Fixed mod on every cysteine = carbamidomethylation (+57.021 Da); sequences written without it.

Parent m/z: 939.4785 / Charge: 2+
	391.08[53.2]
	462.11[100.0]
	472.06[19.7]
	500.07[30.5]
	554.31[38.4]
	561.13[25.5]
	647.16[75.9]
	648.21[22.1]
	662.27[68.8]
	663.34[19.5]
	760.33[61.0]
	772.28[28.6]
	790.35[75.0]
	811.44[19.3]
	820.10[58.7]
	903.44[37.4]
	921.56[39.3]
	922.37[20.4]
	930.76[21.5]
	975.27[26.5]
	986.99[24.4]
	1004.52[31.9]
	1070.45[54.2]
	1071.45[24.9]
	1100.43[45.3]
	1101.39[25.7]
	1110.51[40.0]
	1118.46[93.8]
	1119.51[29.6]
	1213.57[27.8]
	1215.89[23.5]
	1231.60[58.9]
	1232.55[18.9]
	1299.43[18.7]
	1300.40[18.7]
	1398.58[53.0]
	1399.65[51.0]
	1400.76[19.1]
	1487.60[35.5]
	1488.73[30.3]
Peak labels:
391.08	y3
462.11	y4
472.06	a4
500.07	b4
561.13	y5
647.16	b5
648.21	b5 M+1
662.27	y6
663.34	y6 M+1
760.33	b6
772.28	y7-H2O
790.35	y7
820.10	y14^2+
903.44	y8
975.27	b8
1004.52	y9
1070.45	b9-H2O
1118.46	y10
1119.51	y10 M+1
1213.57	y11-H2O
1231.60	y11
1232.55	y11 M+1
1299.43	b11-H2O
1398.58	b12-H2O
1399.65	b12-H2O M+1
1487.60	b13
1488.73	b13 M+1
Shortlist:
1) (-17.03)-QQPYFLNTLQTVASER, probability 99%
Modifications: cyclisation to pyroglutamate on the N-terminus
Elemental formula: C84H128N22O27
Error: +5.6 ppm
Matched intensity: 77%
Bond coverage: 11 of 15
Taxon: Escherichia coli
Observed mass: 1876.942 Da
Order taken from the database: Q1-Q2, P3-Y4, S14-R16

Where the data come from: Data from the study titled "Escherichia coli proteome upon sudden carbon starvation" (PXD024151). The sample derives from Escherichia coli. Conditions of this sample: material: cells. The proteins underwent trypsin digestion. For these measurements the instrument was LTQ Orbitrap Elite and fragmentation was done by CID. Low-resolution MS/MS; allow 0.5 m/z on fragment masses.